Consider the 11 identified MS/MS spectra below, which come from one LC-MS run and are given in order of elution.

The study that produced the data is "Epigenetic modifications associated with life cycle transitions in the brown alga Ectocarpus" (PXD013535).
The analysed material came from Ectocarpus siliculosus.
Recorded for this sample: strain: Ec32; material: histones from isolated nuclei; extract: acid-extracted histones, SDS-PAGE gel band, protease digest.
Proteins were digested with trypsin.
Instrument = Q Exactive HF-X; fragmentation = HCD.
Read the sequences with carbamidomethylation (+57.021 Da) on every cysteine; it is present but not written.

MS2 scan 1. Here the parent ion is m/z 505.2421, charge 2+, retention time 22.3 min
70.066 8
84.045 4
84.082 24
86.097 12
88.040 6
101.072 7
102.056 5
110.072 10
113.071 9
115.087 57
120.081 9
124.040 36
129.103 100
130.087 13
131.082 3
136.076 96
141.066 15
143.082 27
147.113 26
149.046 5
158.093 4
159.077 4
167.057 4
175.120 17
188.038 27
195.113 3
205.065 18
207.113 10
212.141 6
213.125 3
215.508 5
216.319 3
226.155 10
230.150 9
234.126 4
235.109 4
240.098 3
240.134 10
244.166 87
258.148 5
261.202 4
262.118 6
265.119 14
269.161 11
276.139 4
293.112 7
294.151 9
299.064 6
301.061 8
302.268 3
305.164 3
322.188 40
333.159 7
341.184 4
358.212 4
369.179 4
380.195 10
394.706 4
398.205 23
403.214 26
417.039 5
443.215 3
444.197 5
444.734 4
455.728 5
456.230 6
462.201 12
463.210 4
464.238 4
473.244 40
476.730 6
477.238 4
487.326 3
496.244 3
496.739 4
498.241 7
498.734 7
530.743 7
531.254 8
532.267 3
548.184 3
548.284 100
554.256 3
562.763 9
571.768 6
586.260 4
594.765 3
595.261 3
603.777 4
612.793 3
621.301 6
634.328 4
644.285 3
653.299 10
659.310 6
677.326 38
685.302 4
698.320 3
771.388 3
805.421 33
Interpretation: GM[+15.9949]KEPEFR [secure, 99%]
Mass error: -0.2 ppm | Taxon: Ectocarpus siliculosus
Peak labels:
y1: 175.12
y2: 322.19
y4: 548.28
y5: 677.33
y6: 805.42
y6^2: 403.21
y7^2: 476.73
b2: 205.07
b3: 333.16
b4: 462.20
y1-17: 158.09
y4-17: 531.25
y5-18: 659.31
y7-64^2: 444.73
b2-64: 141.07
b3-64: 269.16
b4-64: 398.21
a3: 305.16
prec-64^2: 473.24
imm P: 70.07
imm E-18: 84.05
imm K-17: 84.08
imm E: 102.06
imm F: 120.08

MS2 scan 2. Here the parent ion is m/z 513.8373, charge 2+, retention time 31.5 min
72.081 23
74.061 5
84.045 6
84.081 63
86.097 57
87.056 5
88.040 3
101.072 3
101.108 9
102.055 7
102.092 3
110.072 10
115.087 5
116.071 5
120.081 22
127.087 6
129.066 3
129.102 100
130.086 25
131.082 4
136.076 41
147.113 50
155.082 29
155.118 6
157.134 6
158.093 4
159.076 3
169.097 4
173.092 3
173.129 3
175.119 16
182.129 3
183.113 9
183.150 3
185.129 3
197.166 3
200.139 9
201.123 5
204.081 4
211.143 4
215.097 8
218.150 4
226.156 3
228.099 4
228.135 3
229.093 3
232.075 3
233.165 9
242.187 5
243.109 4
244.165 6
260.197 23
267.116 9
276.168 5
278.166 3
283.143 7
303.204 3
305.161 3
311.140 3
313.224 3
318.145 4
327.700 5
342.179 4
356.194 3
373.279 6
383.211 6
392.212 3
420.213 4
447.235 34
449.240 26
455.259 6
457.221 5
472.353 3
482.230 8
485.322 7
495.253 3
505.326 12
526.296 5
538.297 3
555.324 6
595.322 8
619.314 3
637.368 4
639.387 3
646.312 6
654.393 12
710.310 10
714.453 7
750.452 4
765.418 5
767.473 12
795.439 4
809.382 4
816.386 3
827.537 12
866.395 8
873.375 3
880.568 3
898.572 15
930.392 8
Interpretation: KALNQVILK [secure, 99%]
Mass error: +0.3 ppm | Taxon: Ectocarpus siliculosus
Peak labels:
y1: 147.11
y2: 260.20
y3: 373.28
y4: 472.35
y6: 714.45
y7: 827.54
y8: 898.57
b2: 200.14
b3: 313.22
b5: 555.32
b5^2: 278.17
b6: 654.39
b6^2: 327.70
b7: 767.47
b8: 880.57
y1-18: 129.10
y1-17: 130.09
y2-18: 242.19
b2-18: 182.13
b2-17: 183.11
b5-17: 538.30
b6-17: 637.37
b7-17: 750.45
a1: 101.11
prec-17^2: 505.33
internal NQV: 342.18
internal LNQ: 356.19
internal LNQV: 455.26
imm V: 72.08
imm Q-17: 84.05
imm K-17: 84.08
imm L/I: 86.10
imm N: 87.06
imm Q: 101.07

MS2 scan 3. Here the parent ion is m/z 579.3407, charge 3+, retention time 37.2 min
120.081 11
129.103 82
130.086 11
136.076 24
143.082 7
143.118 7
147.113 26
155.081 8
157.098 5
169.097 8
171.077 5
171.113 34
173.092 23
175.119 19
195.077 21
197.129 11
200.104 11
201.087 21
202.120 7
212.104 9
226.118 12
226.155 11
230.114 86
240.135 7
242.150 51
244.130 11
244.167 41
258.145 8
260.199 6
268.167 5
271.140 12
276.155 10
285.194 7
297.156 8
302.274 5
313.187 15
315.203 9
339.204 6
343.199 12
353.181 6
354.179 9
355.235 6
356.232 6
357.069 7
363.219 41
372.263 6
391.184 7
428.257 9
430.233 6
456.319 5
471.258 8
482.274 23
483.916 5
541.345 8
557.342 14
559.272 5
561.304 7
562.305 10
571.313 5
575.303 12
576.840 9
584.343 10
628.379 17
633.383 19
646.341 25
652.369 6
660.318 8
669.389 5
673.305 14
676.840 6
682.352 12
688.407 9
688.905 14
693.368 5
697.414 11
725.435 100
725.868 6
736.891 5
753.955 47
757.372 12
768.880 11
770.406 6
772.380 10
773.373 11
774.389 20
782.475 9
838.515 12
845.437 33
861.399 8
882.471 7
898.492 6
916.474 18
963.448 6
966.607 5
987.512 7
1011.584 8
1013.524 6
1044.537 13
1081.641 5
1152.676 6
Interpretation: TQLQLADKLPAGQKPK [secure, 99%]
Mass error: +0.6 ppm | Taxon: Ectocarpus siliculosus
Peak labels:
y1: 147.11
y2: 244.17
y3: 372.26
y5: 557.34
y6: 628.38
y7: 725.44
y7^2: 363.22
y8: 838.52
y9: 966.61
y10: 1081.64
y11: 1152.68
y11^2: 576.84
y12^2: 633.38
y13^2: 697.41
y14^2: 753.96
b2: 230.11
b3: 343.20
b4: 471.26
b5: 584.34
b7: 770.41
b9: 1011.58
y1-18: 129.10
y1-17: 130.09
y2-18: 226.16
y3-17: 355.24
y4-17^2: 242.15
y13-18^2: 688.41
y13-17^2: 688.91
b2-18: 212.10
a2: 202.12
a3: 315.20
internal PA: 169.10
internal PAG: 226.12
internal DK: 244.13
internal LPAG: 339.20
internal PAGQ: 354.18
internal PAGQK: 482.27
Probably mixed in: LGAAAQAALDEK, 2+, precursor 579.31. Ions: b2 171.11, y2 276.16, b4 313.19, y3 391.18, y5 575.30, y6 646.34, y8 845.44, b10 882.47, y9 916.47, y10 987.51, y11 1044.54

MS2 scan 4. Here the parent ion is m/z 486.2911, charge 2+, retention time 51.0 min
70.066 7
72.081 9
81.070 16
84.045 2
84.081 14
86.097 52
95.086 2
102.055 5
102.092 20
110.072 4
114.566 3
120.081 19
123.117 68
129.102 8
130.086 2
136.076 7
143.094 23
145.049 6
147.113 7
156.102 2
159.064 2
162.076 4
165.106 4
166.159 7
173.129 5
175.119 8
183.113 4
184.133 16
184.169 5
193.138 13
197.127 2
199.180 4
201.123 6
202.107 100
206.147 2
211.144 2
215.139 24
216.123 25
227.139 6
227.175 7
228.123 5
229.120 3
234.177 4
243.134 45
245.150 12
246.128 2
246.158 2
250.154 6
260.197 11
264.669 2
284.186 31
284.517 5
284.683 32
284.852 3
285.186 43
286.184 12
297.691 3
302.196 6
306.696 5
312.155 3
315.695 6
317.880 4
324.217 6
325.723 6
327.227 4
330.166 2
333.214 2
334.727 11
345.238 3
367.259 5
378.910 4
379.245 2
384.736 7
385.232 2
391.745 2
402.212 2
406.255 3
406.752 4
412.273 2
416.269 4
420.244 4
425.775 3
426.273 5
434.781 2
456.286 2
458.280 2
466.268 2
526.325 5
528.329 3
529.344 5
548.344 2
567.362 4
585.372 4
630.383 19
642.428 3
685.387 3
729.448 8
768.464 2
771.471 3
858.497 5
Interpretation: IEVPLSSVK [secure, 99%]
Mass error: -2.3 ppm | Taxon: Ectocarpus siliculosus
Peak labels:
y1: 147.11
y3: 333.21
y4: 420.24
y6: 630.38
y6^2: 315.70
y7: 729.45
y8: 858.50
b2: 243.13
y1-18: 129.10
y1-17: 130.09
a2: 215.14
imm P: 70.07
imm V: 72.08
imm E-18: 84.05
imm K-17: 84.08
imm L/I: 86.10
imm E: 102.06
Probably mixed in: LSEIILQR, 2+, precursor 486.30. Ions: y1 175.12, b2 201.12, b3 330.17, y4 529.34, y5 642.43, y6 771.47

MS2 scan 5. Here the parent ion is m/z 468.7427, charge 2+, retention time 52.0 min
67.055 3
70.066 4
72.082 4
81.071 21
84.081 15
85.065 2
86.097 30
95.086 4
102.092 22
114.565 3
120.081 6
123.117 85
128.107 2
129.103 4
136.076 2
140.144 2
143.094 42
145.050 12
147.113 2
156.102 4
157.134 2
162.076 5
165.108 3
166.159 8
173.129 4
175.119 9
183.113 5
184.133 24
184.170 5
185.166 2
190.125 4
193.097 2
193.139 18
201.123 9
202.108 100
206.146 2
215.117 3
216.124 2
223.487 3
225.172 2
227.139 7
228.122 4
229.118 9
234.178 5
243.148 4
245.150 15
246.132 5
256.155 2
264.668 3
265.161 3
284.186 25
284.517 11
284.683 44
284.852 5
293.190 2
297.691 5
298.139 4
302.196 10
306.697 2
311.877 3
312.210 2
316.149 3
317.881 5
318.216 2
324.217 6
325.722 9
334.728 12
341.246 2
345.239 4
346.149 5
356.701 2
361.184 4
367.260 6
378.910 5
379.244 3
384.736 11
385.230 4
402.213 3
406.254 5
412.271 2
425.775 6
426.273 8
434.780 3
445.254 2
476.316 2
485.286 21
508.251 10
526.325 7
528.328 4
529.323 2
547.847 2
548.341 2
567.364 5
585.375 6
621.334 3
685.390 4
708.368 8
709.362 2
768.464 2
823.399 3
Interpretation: LDSLFADR [probable, 90%]
Mass error: -0.4 ppm | Taxon: Ectocarpus siliculosus
Peak labels:
y1: 175.12
y3: 361.18
y4: 508.25
y5: 621.33
y6: 708.37
y7: 823.40
b2: 229.12
b3: 316.15
b3-18: 298.14
a2: 201.12
imm L/I: 86.10
imm F: 120.08

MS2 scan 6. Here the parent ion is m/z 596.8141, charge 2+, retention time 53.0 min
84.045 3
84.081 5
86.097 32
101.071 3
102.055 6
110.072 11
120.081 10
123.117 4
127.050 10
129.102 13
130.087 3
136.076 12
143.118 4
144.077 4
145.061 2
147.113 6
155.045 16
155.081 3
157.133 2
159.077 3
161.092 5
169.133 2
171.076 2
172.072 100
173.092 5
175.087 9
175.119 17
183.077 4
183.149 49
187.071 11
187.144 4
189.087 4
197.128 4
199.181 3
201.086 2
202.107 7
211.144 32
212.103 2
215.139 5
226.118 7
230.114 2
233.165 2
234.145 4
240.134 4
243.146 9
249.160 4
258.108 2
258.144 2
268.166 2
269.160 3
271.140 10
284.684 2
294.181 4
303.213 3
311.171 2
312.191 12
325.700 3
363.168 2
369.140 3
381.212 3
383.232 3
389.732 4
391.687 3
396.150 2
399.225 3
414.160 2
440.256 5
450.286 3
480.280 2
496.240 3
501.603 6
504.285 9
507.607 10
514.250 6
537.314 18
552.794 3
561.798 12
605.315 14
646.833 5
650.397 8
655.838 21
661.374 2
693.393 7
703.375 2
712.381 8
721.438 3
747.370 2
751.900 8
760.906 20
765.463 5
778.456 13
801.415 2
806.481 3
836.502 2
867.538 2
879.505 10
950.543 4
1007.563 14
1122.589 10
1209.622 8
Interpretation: EAGEIGGVFVSK [probable, 90%]
Mass error: +0.1 ppm | Taxon: Ectocarpus siliculosus
Peak labels:
y1: 147.11
y2: 234.15
y4: 480.28
y7: 693.39
y8: 806.48
b2: 201.09
b3: 258.11
y1-18: 129.10
y1-17: 130.09
b2-18: 183.08
b4-18: 369.14
a1: 102.06
a2: 173.09
a3: 230.11
imm E-18: 84.05
imm K-17: 84.08
imm L/I: 86.10
imm F: 120.08

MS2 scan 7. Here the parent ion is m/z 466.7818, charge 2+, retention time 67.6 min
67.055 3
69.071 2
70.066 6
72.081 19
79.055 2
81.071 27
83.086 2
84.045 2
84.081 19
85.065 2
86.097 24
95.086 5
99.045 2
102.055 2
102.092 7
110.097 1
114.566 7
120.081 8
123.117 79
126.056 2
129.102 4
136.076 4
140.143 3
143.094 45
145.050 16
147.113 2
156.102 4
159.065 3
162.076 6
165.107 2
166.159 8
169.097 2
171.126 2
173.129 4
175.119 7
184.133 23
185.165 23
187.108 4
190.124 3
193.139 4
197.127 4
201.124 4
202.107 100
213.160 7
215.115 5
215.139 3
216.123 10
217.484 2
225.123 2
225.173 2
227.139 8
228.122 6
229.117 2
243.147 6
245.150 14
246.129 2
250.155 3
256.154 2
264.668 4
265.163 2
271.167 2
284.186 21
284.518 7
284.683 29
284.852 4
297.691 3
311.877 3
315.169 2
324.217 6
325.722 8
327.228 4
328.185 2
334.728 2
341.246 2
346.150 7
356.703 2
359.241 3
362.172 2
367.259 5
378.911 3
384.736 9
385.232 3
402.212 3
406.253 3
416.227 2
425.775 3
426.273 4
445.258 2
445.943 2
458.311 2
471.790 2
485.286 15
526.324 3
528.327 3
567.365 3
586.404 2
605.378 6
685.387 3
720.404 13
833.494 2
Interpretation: VLDFVLAR [probable, 90%]
Mass error: -0.1 ppm | Taxon: Ectocarpus siliculosus
Peak labels:
y1: 175.12
y3: 359.24
y4: 458.31
y5: 605.38
y6: 720.40
y7: 833.49
b2: 213.16
b3: 328.19
a2: 185.17
imm V: 72.08
imm L/I: 86.10
imm F: 120.08

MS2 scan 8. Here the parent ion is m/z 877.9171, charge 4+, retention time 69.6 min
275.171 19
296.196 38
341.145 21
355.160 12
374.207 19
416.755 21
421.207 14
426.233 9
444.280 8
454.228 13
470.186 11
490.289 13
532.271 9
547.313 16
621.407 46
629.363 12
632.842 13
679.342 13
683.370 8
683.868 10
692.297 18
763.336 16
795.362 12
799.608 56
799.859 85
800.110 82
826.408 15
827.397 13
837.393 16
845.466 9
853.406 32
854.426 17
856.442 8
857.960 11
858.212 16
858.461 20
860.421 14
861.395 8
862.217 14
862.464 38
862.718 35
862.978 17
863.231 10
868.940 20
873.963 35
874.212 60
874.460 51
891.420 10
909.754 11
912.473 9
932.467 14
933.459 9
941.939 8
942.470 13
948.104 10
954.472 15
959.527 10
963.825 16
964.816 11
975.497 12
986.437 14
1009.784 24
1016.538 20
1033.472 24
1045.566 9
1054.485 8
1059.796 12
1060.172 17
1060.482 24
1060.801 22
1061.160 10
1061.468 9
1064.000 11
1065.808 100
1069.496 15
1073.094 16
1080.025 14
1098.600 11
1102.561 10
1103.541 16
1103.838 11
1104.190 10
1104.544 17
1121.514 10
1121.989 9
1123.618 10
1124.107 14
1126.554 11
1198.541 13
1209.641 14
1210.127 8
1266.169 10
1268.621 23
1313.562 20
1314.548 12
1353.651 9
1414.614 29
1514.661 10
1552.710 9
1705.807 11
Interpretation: VTIPAADDSYFTREEVATKTDEDQFFEQGAK [probable, 90%]
Mass error: +2.1 ppm | Taxon: Ectocarpus siliculosus
Peak labels:
y3: 275.17
y5: 532.27
y6: 679.34
y7: 826.41
y8: 954.47
y9: 1069.50
y10: 1198.54
y11: 1313.56
y12: 1414.61
y26^3: 1009.78
y28^3: 1065.81
y28^4: 799.61
b10: 1033.47
b17^2: 933.46
b30^3: 1121.51
y13-17^2: 763.34
b3-18: 296.20
y28^4 iso1: 799.86
y28^4 iso2: 800.11

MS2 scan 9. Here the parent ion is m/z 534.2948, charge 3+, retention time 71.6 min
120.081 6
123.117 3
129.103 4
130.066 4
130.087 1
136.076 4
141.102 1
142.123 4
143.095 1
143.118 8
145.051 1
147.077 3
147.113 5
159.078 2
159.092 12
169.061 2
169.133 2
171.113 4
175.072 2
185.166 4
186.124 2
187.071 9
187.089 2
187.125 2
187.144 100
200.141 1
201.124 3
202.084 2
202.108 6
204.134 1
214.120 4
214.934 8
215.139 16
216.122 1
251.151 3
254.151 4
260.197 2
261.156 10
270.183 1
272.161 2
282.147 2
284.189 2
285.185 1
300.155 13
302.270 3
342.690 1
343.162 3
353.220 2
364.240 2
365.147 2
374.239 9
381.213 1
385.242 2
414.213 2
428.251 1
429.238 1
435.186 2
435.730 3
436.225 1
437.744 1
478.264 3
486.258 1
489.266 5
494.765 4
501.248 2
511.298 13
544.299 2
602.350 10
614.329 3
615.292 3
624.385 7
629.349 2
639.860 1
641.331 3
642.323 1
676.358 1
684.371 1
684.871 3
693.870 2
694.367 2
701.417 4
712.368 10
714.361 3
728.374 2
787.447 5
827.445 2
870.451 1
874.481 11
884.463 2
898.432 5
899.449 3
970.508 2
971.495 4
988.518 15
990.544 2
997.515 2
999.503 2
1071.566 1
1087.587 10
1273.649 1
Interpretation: TIEGIVNSYIHIGGK [secure, 99%]
Mass error: +0.3 ppm | Taxon: Ectocarpus siliculosus
Peak labels:
y1: 147.11
y2: 204.13
y3: 261.16
y4: 374.24
y5: 511.30
y6: 624.39
y7: 787.45
y8: 874.48
y8^2: 437.74
y9: 988.52
y9^2: 494.77
y10: 1087.59
y10^2: 544.30
y12^2: 629.35
y13^2: 693.87
b2: 215.14
b11^2: 614.33
y1-18: 129.10
y1-17: 130.09
y2-18: 186.12
y9-18: 970.51
y9-17: 971.50
y13-18^2: 684.87
a2: 187.14
internal GI-28: 143.12
internal EG-28: 159.08
internal EG-18: 169.06
internal GI: 171.11
internal EG: 187.07
internal NS: 202.08
internal VN: 214.12
internal IH: 251.15
internal GIV: 270.18
internal IEG-18: 282.15
internal IEG: 300.16
internal NSY: 365.15
internal YIH: 414.21
internal SYIH: 501.25
imm Y: 136.08
y13^2 iso1: 694.37

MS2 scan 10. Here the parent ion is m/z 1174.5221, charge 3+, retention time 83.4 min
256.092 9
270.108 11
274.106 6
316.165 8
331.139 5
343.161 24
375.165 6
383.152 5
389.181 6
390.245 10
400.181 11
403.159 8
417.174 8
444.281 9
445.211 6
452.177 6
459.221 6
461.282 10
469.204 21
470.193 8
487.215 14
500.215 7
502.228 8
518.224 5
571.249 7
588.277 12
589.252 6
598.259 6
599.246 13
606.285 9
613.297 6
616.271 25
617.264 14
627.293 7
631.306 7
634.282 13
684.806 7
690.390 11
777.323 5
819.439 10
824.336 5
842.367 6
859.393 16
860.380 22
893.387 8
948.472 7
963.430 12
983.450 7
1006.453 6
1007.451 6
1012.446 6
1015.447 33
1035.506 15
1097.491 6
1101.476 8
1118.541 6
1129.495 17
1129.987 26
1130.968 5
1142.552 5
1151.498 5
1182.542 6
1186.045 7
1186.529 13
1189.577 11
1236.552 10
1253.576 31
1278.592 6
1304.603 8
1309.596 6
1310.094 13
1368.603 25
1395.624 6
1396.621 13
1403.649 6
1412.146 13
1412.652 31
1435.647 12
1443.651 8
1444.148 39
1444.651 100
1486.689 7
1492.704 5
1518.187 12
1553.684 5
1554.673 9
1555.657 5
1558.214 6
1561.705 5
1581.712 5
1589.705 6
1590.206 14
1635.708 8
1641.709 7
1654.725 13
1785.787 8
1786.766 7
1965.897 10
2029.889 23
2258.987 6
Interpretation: NVEGSFPGDFTLGGNPFGSSWDAM[+15.9949]SEETQASKR [secure, 99%]
Mass error: -0.9 ppm
Peak labels:
y3: 390.25
y4: 461.28
y6: 690.39
y7: 819.44
y8: 948.47
y9: 1035.51
y10: 1182.54
y11: 1253.58
y11^2: 627.29
y12: 1368.60
y12^2: 684.81
y13: 1554.67
y14: 1641.71
y16: 1785.79
y16^2: 893.39
y18: 2029.89
y18^2: 1015.45
y21^2: 1129.50
y22^2: 1186.05
y23^2: 1236.55
y24^2: 1310.09
y27^2: 1444.65
y28^2: 1518.19
y29^2: 1561.71
y30^2: 1590.21
y31^2: 1654.73
b3: 343.16
b4: 400.18
b5: 487.22
b6: 634.28
b11: 1151.50
b16: 1589.71
y10-64: 1118.54
y11-64: 1189.58
y12-64: 1304.60
y18-64: 1965.90
y18-64^2: 983.45
y18-18^2: 1006.45
y21-64^2: 1097.49
y27-18^2: 1435.65
b4-17: 383.15
b5-18: 469.20
b5-17: 470.19
b6-18: 616.27
a5: 459.22
a6: 606.29
internal PGD: 270.11
internal GSFP: 389.18
internal FPGD: 417.17
internal PGDFT: 518.22
internal PGDFTL: 631.31
y21^2 iso1: 1129.99

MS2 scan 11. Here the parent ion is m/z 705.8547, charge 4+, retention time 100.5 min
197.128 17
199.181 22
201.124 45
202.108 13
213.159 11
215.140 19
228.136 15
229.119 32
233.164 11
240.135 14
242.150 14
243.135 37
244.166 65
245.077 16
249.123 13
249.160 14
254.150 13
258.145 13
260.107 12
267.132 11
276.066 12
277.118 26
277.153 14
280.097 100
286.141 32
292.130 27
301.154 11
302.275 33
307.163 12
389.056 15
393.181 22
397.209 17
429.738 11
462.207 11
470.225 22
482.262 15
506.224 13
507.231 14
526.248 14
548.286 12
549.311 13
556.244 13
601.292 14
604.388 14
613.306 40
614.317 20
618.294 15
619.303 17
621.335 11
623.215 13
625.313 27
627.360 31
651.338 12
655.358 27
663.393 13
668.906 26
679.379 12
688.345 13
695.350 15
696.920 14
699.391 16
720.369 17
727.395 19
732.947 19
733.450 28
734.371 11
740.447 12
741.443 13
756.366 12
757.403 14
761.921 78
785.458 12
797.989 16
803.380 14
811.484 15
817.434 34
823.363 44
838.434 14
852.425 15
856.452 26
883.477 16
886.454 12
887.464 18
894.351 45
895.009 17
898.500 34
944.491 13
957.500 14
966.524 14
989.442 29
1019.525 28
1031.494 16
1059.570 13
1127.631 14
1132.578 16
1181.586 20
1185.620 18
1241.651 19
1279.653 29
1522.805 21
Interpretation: ATVSM[+15.9949]ICDIYQPALDEVSAIFHVPK [probable, 90%]
Mass error: +0.8 ppm | Taxon: Ectocarpus siliculosus
Peak labels:
y2: 244.17
y5: 627.36
y6: 740.45
y7: 811.48
y8: 898.50
y11: 1241.65
y11^2: 621.34
y14: 1522.81
y14^2: 761.92
b5: 506.22
b6: 619.30
y15-17^2: 817.43
b3-18: 254.15
b6-18: 601.29
b9-18: 989.44